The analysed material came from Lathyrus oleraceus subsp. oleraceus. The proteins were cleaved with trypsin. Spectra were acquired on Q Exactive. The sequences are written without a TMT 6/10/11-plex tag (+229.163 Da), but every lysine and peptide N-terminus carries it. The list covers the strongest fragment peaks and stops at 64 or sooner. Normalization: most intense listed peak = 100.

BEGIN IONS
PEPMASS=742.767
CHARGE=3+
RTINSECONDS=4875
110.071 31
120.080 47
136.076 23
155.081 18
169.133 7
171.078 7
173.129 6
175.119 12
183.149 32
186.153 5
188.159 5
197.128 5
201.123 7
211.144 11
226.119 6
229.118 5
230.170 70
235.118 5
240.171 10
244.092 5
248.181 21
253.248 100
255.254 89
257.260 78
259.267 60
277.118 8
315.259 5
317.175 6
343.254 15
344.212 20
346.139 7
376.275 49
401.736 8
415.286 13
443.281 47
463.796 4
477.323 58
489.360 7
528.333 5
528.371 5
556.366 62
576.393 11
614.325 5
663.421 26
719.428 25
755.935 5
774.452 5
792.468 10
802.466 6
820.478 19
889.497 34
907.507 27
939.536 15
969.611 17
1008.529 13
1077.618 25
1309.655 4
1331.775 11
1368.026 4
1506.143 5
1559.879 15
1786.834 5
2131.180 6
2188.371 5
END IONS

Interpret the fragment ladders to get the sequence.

Given a precursor m/z of 742.767 and a charge of 3+, the neutral mass equals 2225.279 Da.

The y ladder begins at 19.018 (water plus a proton) and is read from the C-terminus:
y1 376.275: +357.257 = K(+229.16)
y2 477.323: +101.048 = T
y3 576.393: +99.070 = V
y4 663.421: +87.028 = S
y5 792.468: +129.047 = E
y6 939.536: +147.068 = F
Spacing between the final y ion and MH+: 1286.75 = a gap, left open

b series, N-terminal residue first, counted from a proton (1.007):
b1 344.212: +343.205 = N with the terminal +229.16
b2 443.281: +99.069 = V
b3 556.366: +113.085 = L/I
b4 719.428: +163.062 = Y
b5 820.478: +101.050 = T
b6 907.507: +87.029 = S
b8 1077.618: +170.111 = a gap that may be A + V, or G + L/I (this step gives no order)

Given the precursor mass, the b ion at 1077.618 and the y ion at 939.536 break bonds that are 210.14 apart: a gap that may be L/I + P (this step gives no order)

The steps fix NVLYTS<gap 170.111><gap 210.14>FESVTK, where a mass stands for residues that they leave open. L is written for L/I.

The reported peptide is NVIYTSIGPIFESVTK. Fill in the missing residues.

IG accounts for the 170.111 gap (calc. 170.106).
PI accounts for the 210.14 gap (calc. 210.137).
Peptide mass: 2225.271 Da (calculated).

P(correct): 99%
Interpreted peaks: 376.275 = y1 +K | 477.323 = y2 +T | 576.393 = y3 +V | 663.421 = y4 +S | 792.468 = y5 +E | 939.536 = y6 +F | 344.212 = b1 +N | 443.281 = b2 +V | 556.366 = b3 +I | 719.428 = b4 +Y | 820.478 = b5 +T | 907.507 = b6 +S | 1077.618 = b8 +IG | 774.452 = y5-H2O | 802.466 = b5-H2O | 889.497 = b6-H2O | 415.286 = a2 | 528.371 = a3 | 155.081 = int. GP | 173.129 = int. SI-CO | 183.149 = int. PI-CO | 201.123 = int. SI | 211.144 = int. PI | 277.118 = int. FE | 120.080 = imm. F | 136.076 = imm. Y | 230.170 = intact tag